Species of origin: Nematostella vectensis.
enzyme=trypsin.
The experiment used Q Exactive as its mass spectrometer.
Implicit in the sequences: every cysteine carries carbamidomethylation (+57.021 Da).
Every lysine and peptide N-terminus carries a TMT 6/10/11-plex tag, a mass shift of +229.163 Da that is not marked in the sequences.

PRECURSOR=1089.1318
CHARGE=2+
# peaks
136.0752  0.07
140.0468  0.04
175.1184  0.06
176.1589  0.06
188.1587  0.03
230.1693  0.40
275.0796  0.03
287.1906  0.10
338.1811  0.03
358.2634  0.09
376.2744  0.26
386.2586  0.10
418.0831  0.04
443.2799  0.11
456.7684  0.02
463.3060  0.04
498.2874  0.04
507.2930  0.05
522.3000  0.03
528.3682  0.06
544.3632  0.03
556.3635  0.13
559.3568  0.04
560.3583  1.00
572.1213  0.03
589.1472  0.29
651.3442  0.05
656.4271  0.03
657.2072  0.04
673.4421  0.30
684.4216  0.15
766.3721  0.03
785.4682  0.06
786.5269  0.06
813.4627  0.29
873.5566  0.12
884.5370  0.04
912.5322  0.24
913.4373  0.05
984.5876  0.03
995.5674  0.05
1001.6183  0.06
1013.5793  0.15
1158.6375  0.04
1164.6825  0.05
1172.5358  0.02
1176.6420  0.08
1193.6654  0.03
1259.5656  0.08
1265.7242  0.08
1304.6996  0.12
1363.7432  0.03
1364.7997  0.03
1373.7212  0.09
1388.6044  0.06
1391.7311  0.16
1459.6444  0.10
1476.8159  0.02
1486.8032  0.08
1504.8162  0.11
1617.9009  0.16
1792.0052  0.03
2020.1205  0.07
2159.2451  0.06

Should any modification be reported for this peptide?
No, there is none to report.

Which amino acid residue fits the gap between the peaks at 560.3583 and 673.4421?
The observed gap, 113.0838, agrees with the residue mass of leucine or isoleucine (L/I), 113.0841.

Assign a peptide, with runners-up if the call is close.
  GVGLQEVTYQSILPSK 99%

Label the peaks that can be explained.
376.2744  y1
463.3060  y2
560.3583  y3
673.4421  y4
786.5269  y5
873.5566  y6
1001.6183  y7
1164.6825  y8
1265.7242  y9
1364.7997  y10
1792.0052  y14
287.1906  b1
386.2586  b2
443.2799  b3
556.3635  b4
684.4216  b5
813.4627  b6
912.5322  b7
1013.5793  b8
1176.6420  b9
1304.6996  b10
1391.7311  b11
1504.8162  b12
1617.9009  b13
984.5876  y7-NH3
1476.8159  y11-NH3
995.5674  b8-H2O
1158.6375  b9-H2O
1373.7212  b11-H2O
1486.8032  b12-H2O
358.2634  a2
528.3682  a4
656.4271  a5
785.4682  a6
884.5370  a7
1363.7432  a11
136.0752  imm(Y)
230.1693  intact tag

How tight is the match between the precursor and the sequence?
That is an error of -0.9 ppm, since the calculated m/z is 1089.1327.